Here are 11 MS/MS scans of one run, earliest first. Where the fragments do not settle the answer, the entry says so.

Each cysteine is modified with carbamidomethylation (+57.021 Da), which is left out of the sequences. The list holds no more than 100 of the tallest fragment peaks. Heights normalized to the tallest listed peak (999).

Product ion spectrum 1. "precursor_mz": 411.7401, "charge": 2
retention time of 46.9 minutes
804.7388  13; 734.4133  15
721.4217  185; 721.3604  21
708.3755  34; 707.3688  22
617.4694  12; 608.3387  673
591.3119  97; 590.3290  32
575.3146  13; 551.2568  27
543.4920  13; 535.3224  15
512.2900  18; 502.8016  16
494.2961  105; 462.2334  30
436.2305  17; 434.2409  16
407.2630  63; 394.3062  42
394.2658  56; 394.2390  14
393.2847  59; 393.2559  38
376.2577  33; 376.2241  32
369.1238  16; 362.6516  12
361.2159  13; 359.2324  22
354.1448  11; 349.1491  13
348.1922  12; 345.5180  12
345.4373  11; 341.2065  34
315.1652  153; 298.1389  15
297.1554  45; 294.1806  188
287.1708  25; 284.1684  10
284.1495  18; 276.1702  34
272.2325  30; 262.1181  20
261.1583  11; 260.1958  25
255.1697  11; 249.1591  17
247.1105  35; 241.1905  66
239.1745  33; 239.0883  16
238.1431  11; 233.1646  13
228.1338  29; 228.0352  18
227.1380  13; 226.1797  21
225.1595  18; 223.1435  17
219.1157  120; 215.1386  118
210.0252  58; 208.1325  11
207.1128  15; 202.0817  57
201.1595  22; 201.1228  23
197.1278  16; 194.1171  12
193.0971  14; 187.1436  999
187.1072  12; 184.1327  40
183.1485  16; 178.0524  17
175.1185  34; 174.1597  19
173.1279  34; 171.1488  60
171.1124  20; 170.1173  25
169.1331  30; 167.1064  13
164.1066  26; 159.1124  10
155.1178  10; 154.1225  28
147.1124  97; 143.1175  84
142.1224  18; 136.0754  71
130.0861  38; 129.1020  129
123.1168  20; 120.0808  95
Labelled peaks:
imm(F): 120.0808
y1-18: 129.1020
y1-17: 130.0861
y1: 147.1124
int SL-28: 173.1279
a2: 187.1436
b2-18: 197.1278
int SL: 201.1228
int NS: 202.0817
b2: 215.1386
int LN: 228.1338
int LF-28: 233.1646
int LF: 261.1583
y2-18: 276.1702
y2: 294.1806
int LNS-18: 297.1554
int LNS: 315.1652
int SLF: 348.1922
y6^2: 361.2159
y3: 407.2630
int NSLF: 462.2334
y4: 494.2961
y5-18: 590.3290
y5-17: 591.3119
y5: 608.3387
y6: 721.4217
Proposed sequence: TLNSLFK
Confidence in the match: strong, 95%
Could also be: nothing close
Calculated mass: 821.4647 Da
Precursor error: +1.1 ppm
Backbone bonds with an ion: 6 of 6

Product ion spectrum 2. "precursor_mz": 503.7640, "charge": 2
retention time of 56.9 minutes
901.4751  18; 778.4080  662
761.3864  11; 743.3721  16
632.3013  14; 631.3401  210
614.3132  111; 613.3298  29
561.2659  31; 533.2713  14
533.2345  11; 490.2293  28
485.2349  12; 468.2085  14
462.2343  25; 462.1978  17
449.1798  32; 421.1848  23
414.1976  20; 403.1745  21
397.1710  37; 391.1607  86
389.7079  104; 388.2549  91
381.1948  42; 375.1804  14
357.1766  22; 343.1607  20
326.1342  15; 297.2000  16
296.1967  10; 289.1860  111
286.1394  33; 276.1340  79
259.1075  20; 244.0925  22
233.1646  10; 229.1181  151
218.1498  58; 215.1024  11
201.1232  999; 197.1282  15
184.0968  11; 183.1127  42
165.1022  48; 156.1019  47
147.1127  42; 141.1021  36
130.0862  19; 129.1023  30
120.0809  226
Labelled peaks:
imm(F): 120.0809
y1-18: 129.1023
y1-17: 130.0862
y1: 147.1127
a2: 201.1232
int DV: 215.1024
y2: 218.1498
b2: 229.1181
int QD: 244.0925
int FQ: 276.1340
int DVA: 286.1394
y3: 289.1860
int QDV: 343.1607
int DVAA: 357.1766
y7-17^2: 381.1948
y4: 388.2549
y7^2: 389.7079
int FQD: 391.1607
int QDVA: 414.1976
int FQDV: 490.2293
y6-18: 613.3298
y6-17: 614.3132
y6: 631.3401
y7-17: 761.3864
y7: 778.4080
Proposed sequence: DIFQDVAAK
Confidence in the match: strong, 95%
Could also be: nothing close
Calculated mass: 1005.5131 Da
Precursor error: +0.3 ppm
Backbone bonds with an ion: 6 of 8

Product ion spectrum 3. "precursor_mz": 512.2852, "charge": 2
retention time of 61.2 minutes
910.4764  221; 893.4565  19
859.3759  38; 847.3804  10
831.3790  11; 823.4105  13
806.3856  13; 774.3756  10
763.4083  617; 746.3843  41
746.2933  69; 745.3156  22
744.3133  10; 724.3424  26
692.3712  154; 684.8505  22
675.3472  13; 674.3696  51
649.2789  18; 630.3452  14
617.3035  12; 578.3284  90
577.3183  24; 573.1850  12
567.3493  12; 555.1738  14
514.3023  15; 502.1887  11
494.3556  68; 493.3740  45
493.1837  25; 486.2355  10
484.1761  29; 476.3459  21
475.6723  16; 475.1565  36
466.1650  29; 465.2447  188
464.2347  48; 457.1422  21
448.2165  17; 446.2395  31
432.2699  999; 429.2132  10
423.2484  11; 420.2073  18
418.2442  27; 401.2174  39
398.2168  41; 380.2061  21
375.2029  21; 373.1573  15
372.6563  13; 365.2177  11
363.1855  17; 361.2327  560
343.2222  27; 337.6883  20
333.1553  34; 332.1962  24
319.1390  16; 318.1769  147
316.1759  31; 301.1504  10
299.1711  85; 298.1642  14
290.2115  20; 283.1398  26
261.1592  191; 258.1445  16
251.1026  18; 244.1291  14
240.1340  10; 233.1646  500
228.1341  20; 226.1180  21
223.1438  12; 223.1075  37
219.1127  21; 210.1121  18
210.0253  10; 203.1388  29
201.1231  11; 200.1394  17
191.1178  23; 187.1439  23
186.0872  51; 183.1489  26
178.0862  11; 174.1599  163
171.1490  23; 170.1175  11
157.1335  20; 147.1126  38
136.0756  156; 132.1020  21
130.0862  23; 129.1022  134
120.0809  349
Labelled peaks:
imm(F): 120.0809
y1-18: 129.1022
y1-17: 130.0862
y1: 147.1126
int AN: 186.0872
int FA-28: 191.1178
int NL-28: 200.1394
int FA: 219.1127
int NL: 228.1341
a2: 233.1646
y2-17: 244.1291
b2: 261.1592
int ANL: 299.1711
y3-17: 301.1504
y3: 318.1769
int FGN: 319.1390
b3: 332.1962
int FAN: 333.1553
int NLF: 375.2029
a4: 418.2442
b4-17: 429.2132
b4: 446.2395
y4-17: 448.2165
y4: 465.2447
y5: 578.3284
y6-17: 675.3472
y6: 692.3712
b7-17: 746.3843
b7: 763.4083
y8-17: 893.4565
y8: 910.4764
Proposed sequence: LFANLFGNK
Confidence in the match: very strong, 99%
Could also be: nothing close
Calculated mass: 1022.5549 Da
Precursor error: +0.9 ppm
Backbone bonds with an ion: 8 of 8

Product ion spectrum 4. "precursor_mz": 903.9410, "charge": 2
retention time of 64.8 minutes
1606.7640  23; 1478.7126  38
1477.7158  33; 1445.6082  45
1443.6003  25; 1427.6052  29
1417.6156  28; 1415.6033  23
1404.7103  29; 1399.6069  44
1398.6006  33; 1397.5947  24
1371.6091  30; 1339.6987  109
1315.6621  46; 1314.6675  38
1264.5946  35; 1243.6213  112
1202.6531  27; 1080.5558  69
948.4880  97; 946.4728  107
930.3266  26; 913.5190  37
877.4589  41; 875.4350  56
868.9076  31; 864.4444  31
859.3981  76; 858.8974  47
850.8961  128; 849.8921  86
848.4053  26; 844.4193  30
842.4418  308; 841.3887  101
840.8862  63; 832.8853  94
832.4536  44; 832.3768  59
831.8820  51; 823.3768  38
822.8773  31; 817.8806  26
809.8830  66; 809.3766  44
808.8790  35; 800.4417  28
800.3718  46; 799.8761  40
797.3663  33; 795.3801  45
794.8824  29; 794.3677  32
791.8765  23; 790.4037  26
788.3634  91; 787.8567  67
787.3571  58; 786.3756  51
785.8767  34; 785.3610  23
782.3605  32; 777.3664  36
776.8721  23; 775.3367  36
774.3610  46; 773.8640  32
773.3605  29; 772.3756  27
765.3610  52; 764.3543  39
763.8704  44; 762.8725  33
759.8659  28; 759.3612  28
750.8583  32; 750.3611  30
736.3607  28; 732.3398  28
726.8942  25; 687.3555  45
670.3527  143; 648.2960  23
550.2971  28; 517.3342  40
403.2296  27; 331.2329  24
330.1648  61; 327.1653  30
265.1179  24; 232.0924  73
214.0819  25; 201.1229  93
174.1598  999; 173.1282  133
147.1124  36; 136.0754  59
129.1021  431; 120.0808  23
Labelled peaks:
y1-18: 129.1021
imm(Y): 136.0754
y1: 147.1124
a2: 173.1282
b2: 201.1229
b3: 330.1648
y3: 331.2329
y5: 517.3342
y14-18^2: 794.8824
y14-17^2: 795.3801
y15-18^2: 844.4193
y10: 1080.5558
y11: 1243.6213
y12: 1314.6675
y12+i: 1315.6621
y13: 1477.7158
y13+i: 1478.7126
y14: 1606.7640
Proposed sequence: TVEYAYDDYAVSVLAK
Confidence in the match: strong, 85%
Could also be: nothing close
Calculated mass: 1805.8723 Da
Precursor error: -2.7 ppm
Backbone bonds with an ion: 8 of 15

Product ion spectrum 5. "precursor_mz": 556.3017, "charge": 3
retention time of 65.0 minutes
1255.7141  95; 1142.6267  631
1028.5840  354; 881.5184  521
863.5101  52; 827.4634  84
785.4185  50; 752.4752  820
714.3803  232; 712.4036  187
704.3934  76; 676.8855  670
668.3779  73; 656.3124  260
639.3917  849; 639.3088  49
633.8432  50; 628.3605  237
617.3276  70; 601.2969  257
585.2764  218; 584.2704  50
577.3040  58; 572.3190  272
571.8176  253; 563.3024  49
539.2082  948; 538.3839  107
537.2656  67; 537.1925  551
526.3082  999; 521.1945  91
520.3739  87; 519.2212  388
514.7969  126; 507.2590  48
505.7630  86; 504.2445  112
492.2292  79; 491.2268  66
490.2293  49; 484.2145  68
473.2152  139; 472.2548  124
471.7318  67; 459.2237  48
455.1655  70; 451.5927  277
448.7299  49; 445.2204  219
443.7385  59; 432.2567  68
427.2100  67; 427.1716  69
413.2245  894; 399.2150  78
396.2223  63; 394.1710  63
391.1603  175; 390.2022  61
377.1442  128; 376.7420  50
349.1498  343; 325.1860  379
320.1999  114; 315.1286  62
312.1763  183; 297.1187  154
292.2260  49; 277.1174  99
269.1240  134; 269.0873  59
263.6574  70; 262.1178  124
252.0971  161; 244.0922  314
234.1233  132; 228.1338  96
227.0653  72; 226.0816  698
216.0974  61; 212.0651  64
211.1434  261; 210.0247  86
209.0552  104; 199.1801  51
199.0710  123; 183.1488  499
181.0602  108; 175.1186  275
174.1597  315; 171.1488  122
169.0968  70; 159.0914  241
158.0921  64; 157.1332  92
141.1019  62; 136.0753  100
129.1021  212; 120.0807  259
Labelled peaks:
imm(F): 120.0807
int AP-28: 141.1019
y1-17: 158.0921
int AP: 169.0968
y1: 175.1186
int PI-28: 183.1488
int PI: 211.1434
a2: 216.0974
b2-18: 226.0816
b2-17: 227.0653
int IN: 228.1338
int NF-28: 234.1233
b2: 244.0922
int NF: 262.1178
y4^2: 263.6574
int FE: 277.1174
b3-18: 297.1187
y2: 312.1763
b3: 315.1286
y5^2: 320.1999
int PIN: 325.1860
y6^2: 376.7420
int FEL: 390.2022
int NFE: 391.1603
b4-18: 394.1710
int NAPI: 396.2223
y3: 413.2245
y7-18^2: 432.2567
y11^3: 451.5927
int PINF: 472.2548
int INFE: 504.2445
b5-18: 507.2590
y8^2: 514.7969
y4: 526.3082
y9-17^2: 563.3024
y9^2: 571.8176
y9^2+i: 572.3190
int PINFE: 601.2969
y10^2: 628.3605
b6: 639.3088
y5: 639.3917
y11-17^2: 668.3779
y11^2: 676.8855
y12^2: 712.4036
int PINFEL: 714.3803
y6: 752.4752
y7-18: 863.5101
y7: 881.5184
y8: 1028.5840
y9: 1142.6267
y10: 1255.7141
Proposed sequence: ENAPINFELLITHR
Confidence in the match: very strong, 99%
Could also be: nothing close
Calculated mass: 1665.8839 Da
Precursor error: -0.3 ppm
Backbone bonds with an ion: 12 of 13

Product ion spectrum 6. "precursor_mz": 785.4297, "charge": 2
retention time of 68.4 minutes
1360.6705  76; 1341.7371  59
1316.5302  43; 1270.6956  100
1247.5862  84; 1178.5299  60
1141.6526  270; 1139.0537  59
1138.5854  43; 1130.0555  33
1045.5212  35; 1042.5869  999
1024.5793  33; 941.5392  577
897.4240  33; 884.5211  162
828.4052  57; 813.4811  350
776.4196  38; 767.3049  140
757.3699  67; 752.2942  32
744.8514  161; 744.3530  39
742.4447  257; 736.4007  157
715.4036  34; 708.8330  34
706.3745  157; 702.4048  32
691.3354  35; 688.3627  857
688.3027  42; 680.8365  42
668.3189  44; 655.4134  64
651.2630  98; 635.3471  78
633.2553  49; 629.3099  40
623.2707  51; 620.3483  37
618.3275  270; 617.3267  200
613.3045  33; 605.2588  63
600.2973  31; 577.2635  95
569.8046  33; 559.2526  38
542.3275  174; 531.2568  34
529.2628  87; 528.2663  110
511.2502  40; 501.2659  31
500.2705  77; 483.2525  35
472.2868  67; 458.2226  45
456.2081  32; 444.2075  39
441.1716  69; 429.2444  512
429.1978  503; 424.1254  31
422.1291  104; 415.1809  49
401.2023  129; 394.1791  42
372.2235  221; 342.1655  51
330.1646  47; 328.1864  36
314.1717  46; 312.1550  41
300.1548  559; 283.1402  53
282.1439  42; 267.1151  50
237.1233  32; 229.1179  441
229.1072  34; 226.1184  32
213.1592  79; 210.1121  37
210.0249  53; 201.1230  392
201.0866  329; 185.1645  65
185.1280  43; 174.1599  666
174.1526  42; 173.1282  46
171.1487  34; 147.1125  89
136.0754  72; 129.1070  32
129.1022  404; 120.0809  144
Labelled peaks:
y1-18: 129.1022
y1: 147.1125
int LA: 185.1280
int AE: 201.0866
a2: 201.1230
int PGA: 226.1184
b2: 229.1179
b3-18: 282.1439
int GPGA: 283.1402
b3: 300.1548
int EVT-18: 312.1550
int LAE: 314.1717
int EVT: 330.1646
y4: 372.2235
a4: 401.2023
b4: 429.1978
y5: 429.2444
a5: 500.2705
b5: 528.2663
y6: 542.3275
b6: 629.3099
y7: 655.4134
b7-18: 668.3189
y8: 742.4447
b8: 757.3699
parent-18^2: 776.4196
y9: 813.4811
b9: 828.4052
y10: 884.5211
b10-18: 897.4240
y11: 941.5392
y12-18: 1024.5793
y12: 1042.5869
y13: 1141.6526
y14: 1270.6956
y15: 1341.7371
Proposed sequence: DLAEVTGAASLIGPGAK
Confidence in the match: very strong, 99%
Could also be: nothing close
Calculated mass: 1568.8410 Da
Precursor error: +2.5 ppm
Backbone bonds with an ion: 13 of 16

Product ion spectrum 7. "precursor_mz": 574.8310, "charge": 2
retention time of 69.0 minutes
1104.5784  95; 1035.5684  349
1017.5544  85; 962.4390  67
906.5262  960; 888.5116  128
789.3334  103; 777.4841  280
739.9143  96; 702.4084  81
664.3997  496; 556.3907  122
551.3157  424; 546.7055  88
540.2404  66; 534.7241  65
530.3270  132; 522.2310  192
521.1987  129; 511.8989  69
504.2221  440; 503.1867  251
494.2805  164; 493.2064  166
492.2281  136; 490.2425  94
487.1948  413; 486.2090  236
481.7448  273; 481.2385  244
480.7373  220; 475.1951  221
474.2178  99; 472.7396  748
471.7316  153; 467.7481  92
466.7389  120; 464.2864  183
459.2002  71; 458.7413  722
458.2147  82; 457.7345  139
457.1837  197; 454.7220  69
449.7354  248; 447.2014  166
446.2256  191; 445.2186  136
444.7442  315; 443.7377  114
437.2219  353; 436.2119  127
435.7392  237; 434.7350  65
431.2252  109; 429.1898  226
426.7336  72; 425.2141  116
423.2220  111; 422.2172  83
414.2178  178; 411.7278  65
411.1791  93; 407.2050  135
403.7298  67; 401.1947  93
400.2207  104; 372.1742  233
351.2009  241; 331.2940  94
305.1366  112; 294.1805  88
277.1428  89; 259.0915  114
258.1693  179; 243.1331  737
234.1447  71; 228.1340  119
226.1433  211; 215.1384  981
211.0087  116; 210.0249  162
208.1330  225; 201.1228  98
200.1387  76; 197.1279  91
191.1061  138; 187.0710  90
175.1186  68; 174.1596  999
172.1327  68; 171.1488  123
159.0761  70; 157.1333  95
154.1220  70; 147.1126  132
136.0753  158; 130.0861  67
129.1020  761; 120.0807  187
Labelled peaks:
imm(F): 120.0807
y1-18: 129.1020
y1-17: 130.0861
y1: 147.1126
a2: 215.1384
b2: 243.1331
y2: 294.1805
y3: 351.2009
b3: 372.1742
y4: 464.2864
y5: 551.3157
y6: 664.3997
y7: 777.4841
y8-18: 888.5116
y8: 906.5262
y9-18: 1017.5544
y9: 1035.5684
Proposed sequence: LEELLSLGFK
Confidence in the match: very strong, 99%
Could also be: nothing close
Calculated mass: 1147.6489 Da
Precursor error: -1.2 ppm
Backbone bonds with an ion: 9 of 9

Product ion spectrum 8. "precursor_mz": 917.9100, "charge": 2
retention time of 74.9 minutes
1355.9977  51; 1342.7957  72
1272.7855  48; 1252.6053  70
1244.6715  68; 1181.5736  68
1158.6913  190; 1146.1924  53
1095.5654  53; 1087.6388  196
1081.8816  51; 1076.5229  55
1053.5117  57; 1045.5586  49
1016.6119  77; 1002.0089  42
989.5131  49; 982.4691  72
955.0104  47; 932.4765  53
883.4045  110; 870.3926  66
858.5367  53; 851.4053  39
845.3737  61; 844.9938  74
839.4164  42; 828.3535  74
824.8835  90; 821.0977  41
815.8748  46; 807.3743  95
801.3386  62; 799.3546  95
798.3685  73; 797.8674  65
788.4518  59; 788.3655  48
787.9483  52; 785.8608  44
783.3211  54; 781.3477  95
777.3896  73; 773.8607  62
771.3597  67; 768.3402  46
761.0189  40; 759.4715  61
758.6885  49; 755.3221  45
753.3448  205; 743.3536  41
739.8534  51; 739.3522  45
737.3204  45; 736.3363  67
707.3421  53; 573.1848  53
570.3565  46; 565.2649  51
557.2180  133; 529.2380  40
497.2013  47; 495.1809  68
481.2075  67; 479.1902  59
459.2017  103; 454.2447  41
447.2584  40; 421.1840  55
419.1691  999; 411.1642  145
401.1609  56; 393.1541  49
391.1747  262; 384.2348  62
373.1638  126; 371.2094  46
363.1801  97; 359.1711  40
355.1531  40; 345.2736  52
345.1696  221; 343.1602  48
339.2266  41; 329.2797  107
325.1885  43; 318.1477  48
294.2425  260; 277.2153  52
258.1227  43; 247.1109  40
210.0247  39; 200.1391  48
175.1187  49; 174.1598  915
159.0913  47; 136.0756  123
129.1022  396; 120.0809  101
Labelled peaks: nothing assigned
Proposed sequence: no reliable match
Some peaks fit a peptide that may have been co-isolated: YATASAIAASAVTSLVLAR [z=2] - y1 175.1187, b6 565.2649, y7 759.4715, y8 858.5367, y10 1016.6119, y12 1158.6913

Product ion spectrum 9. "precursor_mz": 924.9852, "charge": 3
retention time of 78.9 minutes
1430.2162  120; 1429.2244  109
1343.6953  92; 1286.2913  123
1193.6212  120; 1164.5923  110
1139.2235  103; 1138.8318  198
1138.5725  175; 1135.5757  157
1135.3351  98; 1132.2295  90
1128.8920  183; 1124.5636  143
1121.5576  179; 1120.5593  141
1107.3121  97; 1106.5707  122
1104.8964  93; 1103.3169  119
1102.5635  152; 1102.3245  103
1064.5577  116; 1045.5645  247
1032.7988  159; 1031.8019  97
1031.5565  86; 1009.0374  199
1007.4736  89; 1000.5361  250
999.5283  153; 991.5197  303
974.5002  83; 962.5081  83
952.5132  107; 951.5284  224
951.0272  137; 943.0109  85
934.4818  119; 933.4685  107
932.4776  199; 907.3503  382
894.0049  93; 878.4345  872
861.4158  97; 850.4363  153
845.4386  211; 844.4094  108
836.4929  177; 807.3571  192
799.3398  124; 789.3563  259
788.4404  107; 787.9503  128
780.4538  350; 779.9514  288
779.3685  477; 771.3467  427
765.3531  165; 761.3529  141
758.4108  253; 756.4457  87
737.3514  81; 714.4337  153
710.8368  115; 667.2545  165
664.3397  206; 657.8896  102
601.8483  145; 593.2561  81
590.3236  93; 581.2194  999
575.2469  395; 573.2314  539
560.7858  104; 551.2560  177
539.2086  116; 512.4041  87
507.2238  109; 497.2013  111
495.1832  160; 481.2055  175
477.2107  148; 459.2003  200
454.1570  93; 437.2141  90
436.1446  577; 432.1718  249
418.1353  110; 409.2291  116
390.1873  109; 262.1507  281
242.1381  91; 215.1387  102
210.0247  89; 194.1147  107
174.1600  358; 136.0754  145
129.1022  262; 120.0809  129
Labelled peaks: nothing assigned
Proposed sequence: no reliable match

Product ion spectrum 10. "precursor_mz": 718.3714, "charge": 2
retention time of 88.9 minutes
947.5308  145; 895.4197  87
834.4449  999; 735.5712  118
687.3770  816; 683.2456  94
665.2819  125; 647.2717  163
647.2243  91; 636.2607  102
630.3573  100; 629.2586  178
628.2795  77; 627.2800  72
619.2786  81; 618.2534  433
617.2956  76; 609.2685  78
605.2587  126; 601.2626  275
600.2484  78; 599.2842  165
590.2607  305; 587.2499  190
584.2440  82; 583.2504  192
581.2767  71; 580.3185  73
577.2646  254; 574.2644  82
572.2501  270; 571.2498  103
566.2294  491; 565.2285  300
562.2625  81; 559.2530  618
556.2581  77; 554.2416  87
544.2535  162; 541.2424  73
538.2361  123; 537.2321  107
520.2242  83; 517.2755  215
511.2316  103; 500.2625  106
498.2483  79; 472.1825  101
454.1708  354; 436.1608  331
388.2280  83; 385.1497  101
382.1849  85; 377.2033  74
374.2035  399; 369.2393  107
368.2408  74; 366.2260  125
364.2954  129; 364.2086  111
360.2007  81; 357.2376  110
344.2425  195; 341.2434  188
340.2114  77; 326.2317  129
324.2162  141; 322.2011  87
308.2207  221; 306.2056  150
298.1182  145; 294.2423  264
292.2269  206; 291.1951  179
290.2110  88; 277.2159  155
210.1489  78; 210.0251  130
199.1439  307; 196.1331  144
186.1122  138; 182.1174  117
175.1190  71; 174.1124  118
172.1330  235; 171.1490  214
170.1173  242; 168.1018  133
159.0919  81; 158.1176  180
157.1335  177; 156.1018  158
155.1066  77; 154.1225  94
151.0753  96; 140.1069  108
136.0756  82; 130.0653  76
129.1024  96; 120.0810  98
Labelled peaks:
imm(F): 120.0810
imm(W): 159.0919
y1: 175.1190
b2-17: 298.1182
b3-17: 385.1497
y3: 388.2280
b4-17: 472.1825
y4: 517.2755
y5: 630.3573
y6: 687.3770
y7: 834.4449
y8: 947.5308
Proposed sequence: QWSSLFGLENVR
Confidence in the match: very strong, 99%
Could also be: nothing close
Calculated mass: 1434.7256 Da
Precursor error: +1.9 ppm
Backbone bonds with an ion: 7 of 11

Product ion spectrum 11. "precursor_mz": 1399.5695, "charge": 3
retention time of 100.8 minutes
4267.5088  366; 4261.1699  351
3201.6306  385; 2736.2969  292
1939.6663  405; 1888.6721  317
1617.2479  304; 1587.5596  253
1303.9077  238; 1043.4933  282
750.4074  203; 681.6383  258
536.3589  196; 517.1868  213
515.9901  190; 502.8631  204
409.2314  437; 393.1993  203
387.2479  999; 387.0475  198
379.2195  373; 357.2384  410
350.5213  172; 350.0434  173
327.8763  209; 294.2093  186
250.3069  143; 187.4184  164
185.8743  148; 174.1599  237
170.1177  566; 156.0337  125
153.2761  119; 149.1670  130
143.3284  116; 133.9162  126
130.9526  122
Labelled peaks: nothing assigned
Proposed sequence: unidentified

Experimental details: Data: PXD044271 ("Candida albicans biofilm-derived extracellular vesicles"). The specimen is from Candida albicans. Proteomic identification of proteins carried by extracellular vesicles isolated from 48-h biofilms of Candida albicans, used to study the vesicles' roles in caspofungin tolerance, biofilm detachment and proteolytic activity. The deposited run covers vesicles from strain SC5314. The sample: strain: SC5314; material: biofilm-derived extracellular vesicles; medium: RPMI 1640 with HEPES; time: 48 h biofilm growth. The protease used was trypsin. The instrument in this experiment was Q Exactive HF.